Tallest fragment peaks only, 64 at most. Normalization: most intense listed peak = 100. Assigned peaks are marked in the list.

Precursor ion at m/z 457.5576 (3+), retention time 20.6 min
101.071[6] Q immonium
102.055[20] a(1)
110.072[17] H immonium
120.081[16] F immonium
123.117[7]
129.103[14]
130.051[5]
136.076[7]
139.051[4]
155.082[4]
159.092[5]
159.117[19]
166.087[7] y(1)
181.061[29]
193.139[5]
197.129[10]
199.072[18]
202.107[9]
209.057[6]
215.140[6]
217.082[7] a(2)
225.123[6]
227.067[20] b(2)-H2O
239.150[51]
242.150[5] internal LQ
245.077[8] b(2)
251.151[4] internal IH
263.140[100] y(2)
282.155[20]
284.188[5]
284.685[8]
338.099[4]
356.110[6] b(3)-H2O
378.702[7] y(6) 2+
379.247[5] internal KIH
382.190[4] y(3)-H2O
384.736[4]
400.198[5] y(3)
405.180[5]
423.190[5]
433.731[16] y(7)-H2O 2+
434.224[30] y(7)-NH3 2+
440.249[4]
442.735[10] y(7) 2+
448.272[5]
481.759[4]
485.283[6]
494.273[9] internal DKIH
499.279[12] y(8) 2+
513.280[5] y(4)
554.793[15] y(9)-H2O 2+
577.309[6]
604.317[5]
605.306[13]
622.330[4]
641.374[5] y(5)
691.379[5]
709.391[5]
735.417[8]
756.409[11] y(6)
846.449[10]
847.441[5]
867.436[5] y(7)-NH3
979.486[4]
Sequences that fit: {"EDELQDKIHPF": "99%"}
Mods: none; Molecular formula: C61H91N15O21; Error: -0.3 ppm; Share of listed intensity explained: 51%; Cleavages seen: 9 of 10; Protein match: Beta-casein (CSN2, P02666); Position in protein: 57-67; Protein's organism: Bos taurus; Cleavage: one end was not made by the enzyme

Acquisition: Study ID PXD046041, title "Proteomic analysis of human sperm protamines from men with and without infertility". Sample origin: Homo sapiens. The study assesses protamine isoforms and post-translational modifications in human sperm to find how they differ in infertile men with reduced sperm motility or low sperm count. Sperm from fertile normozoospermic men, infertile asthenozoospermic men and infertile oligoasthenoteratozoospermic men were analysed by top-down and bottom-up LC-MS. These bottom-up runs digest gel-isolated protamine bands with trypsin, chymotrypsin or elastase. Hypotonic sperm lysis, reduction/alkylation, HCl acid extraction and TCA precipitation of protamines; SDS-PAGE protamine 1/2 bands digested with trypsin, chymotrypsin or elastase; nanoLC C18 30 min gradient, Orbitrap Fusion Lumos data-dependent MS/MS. The sample: material: sperm; extract: acid-extracted protamines, gel bands of protamine 1 and 2. Proteolytic enzyme: chymotrypsin. The mass spectrometer used for acquisition was Orbitrap Fusion Lumos.